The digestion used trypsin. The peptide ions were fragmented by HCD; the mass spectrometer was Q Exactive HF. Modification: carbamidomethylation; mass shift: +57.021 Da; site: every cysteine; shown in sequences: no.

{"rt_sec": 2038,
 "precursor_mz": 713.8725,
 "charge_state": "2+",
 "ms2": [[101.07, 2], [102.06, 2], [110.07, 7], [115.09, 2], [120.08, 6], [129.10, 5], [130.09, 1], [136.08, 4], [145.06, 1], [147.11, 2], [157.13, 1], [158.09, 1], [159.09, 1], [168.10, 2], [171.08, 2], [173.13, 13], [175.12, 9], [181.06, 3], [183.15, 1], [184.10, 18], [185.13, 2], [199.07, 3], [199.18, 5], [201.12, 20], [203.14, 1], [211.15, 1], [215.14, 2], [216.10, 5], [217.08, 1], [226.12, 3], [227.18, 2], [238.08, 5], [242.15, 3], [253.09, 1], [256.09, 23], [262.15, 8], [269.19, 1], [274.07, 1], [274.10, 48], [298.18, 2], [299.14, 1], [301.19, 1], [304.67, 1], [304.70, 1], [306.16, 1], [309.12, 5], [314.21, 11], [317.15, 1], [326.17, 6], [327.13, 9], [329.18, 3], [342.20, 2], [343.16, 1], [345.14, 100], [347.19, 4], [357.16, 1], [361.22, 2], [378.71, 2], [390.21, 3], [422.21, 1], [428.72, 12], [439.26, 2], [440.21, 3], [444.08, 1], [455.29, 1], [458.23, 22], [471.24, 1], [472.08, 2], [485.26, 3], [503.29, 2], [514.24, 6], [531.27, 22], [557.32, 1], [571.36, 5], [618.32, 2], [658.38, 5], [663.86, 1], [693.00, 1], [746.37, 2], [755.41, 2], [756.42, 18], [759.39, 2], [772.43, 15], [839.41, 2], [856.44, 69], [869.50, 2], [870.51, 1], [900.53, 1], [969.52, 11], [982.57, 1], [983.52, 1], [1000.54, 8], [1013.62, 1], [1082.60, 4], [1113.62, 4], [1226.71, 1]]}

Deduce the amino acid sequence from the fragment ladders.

Precursor at m/z 713.8725 and 2+, hence neutral mass 1425.730 Da.

y ladder, starting at 19.018 for water plus a proton, read from the C-terminus:
y1 175.12: +156.10 = R
y2 306.16: +131.04 = M
y4 531.27: +225.11 = tentatively P + Q, order unknown
y(n) 759.39: +228.12 = tentatively D + L/I, or E + V, order unknown
y(n) 856.44: +97.05 = P
y(n) 969.52: +113.08 = L/I
y(n) 1082.60: +113.08 = L/I
Remainder from the last y ion to MH+: 344.14 = an unread stretch

We read the b series from the N-terminus, starting from a proton (1.007):
b2 217.08: +216.07 = tentatively D + T, or E + S, order unknown
b3 274.10: +57.02 = G
b4 345.14: +71.04 = A
b5 458.23: +113.09 = L/I

Result: <216.07>GALLP<228.12><225.11>MR, incomplete where a mass is shown. Any L could be I.

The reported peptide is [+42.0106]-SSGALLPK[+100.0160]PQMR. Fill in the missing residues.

216.07 Da is [+42.0106]-SS, whose residues add up to 216.075.
228.12 Da is K[+100.0160], whose residues add up to 228.111.
225.11 Da is PQ, whose residues add up to 225.111.
Whole peptide: calculated 1425.729 Da, measured 1425.730.

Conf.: very high
Peaks accounted for:
101.07  Q immonium
102.06  a1
145.06  int. SG
157.13  int. AL-CO
158.09  y1-NH3
175.12  y1
183.15  int. LP-CO
185.13  int. AL
199.07  b2-H2O
199.18  int. LL-CO
211.15  int. LP
216.10  int. SGA
217.08  b2
226.12  int. PQ
227.18  int. LL
242.15  int. GAL
256.09  b3-H2O
274.10  b3
298.18  int. PK[+100.0160]-CO
306.16  y2
317.15  a4
326.17  int. PK[+100.0160]
327.13  b4-H2O
329.18  int. SGAL
345.14  b4
357.16  int. PQM
428.72  y6^2
439.26  int. LPK[+100.0160]
440.21  b5-H2O
458.23  b5
485.26  y7^2
514.24  y4-NH3
531.27  y4
759.39  y5
839.41  y6-NH3
856.44  y6
969.52  y7
1082.60  y8